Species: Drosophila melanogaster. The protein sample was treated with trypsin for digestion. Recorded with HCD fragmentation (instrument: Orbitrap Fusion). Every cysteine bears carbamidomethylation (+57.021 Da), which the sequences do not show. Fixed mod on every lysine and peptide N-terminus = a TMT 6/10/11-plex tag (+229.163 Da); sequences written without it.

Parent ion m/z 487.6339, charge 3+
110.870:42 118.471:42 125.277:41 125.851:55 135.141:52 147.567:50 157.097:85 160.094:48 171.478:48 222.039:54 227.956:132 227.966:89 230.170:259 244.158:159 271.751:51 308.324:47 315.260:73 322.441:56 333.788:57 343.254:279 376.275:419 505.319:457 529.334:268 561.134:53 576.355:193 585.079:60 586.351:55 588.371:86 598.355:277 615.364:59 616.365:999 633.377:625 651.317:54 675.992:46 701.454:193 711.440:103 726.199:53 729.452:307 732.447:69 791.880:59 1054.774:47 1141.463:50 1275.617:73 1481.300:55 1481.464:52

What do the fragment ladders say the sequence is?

Precursor record: m/z 487.6339 | charge 3+ | neutral mass 1459.880 Da.

y ions, from the C-terminus, starting at water plus a proton (19.018):
y1 376.275: +357.257 = K(+229.16)
y2 505.319: +129.044 = E
y3 576.355: +71.036 = A
y4 633.377: +57.022 = G
y5 732.447: +99.070 = V
Subtracting the last y ion from MH+: 728.44 = a gap that this step does not resolve

From the N-terminus, the b series, with one proton (1.007) as its origin:
b1 343.254: +342.247 = L/I with the terminal +229.16
b2 529.334: +186.080 = W
b3 616.365: +87.031 = S
b4 729.452: +113.087 = L/I

Spectrum assigned to LWSLVGAEK (calc. 1459.880 Da). The steps do not tell L from I, so the letters chosen there are not shown by the ladders.

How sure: confident, 99%
Marked peaks: y1 = 376.275; y2 = 505.319; y3 = 576.355; y4 = 633.377; y5 = 732.447; b1 = 343.254; b2 = 529.334; b3 = 616.365; b4 = 729.452; y2-H2O++ = 244.158; y4-H2O = 615.364; b3-H2O = 598.355; b4-H2O = 711.440; a1 = 315.260; a3 = 588.371; a4 = 701.454; internal VG = 157.097; intact tag = 230.170